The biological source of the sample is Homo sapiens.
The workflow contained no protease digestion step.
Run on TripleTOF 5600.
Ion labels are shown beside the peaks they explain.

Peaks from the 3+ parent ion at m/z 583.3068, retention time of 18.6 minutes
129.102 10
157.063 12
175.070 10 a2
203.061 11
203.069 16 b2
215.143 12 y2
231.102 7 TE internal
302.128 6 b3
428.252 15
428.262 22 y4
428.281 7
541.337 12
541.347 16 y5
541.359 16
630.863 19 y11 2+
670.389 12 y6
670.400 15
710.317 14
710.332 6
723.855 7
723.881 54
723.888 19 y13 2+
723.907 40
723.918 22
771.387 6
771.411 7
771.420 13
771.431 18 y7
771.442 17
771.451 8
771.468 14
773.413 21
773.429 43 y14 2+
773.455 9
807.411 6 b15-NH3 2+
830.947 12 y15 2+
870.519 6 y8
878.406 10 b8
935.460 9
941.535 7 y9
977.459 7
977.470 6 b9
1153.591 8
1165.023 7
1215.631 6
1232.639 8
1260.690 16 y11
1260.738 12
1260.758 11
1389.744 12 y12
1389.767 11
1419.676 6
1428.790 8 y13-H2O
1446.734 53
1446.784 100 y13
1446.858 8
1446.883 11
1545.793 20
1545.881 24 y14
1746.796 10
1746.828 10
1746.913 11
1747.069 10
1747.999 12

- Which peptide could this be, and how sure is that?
  SDVGEYRAVTELGRPV
Chance of being right: 99%
Not ruled out: none found

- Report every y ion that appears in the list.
  y2, y4, y5, y6, y7, y8, y9, y11, y12, y13, y14 and y15.